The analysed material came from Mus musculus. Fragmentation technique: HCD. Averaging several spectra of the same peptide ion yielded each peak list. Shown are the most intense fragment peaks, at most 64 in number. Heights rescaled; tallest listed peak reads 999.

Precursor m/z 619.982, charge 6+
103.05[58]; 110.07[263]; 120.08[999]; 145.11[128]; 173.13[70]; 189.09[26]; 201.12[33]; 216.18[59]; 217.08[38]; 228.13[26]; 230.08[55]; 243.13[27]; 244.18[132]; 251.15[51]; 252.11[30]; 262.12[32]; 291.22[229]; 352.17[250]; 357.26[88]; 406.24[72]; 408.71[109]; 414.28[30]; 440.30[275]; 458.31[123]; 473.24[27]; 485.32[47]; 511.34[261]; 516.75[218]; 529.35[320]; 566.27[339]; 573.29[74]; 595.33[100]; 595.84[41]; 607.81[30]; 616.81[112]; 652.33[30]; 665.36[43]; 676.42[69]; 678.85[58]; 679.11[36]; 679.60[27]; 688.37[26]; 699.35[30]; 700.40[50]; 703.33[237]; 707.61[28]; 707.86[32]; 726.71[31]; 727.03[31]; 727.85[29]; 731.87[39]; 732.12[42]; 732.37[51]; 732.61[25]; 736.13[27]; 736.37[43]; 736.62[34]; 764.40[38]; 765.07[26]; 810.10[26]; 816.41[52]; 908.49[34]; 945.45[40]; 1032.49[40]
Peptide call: [iTRAQ4plex]-VITAFNDGLNHLDS[Phospho]LK[iTRAQ4plex]GTFASLSELHC[Carbamidomethyl]DK[iTRAQ4plex]
Assignment confidence: 0.55
Close rivals: [iTRAQ4plex]-VITAFNDGLNHLDSLK[iTRAQ4plex]GTFAS[Phospho]LSELHC[Carbamidomethyl]DK[iTRAQ4plex] - 0.25; [iTRAQ4plex]-VITAFNDGLNHLDSLK[iTRAQ4plex]GT[Phospho]FASLSELHC[Carbamidomethyl]DK[iTRAQ4plex] - 0.20
Taxon: Mus musculus
Fragment ions, taking the likeliest candidate:
- immonium H, 110.07
- immonium F, 120.08
- tag ion, 145.11
- int. SL-28, 173.13
- int. SE-28, 189.09
- int. SL, 201.12
- a1, 216.18
- int. SE, 217.08
- int. LN, 228.13
- int. ND, 230.08
- int. EL, 243.13
- b1, 244.18
- int. HL, 251.15
- int. NH, 252.11
- int. FN, 262.12
- y1, 291.22
- y4^2, 352.17
- b2, 357.26
- y2, 406.24
- y5^2, 408.71
- b3-18, 440.30
- b3, 458.31
- y6^2, 473.24
- b4-18, 511.34
- y7^2, 516.75
- b4, 529.35
- y3, 566.27
- y8^2, 573.29
- y9-18^2, 607.81
- y9^2, 616.81
- y10^2, 652.33
- y15^3, 665.36
- b5, 676.42
- y4, 703.33
- y5, 816.41
- y6, 945.45
- y7, 1032.49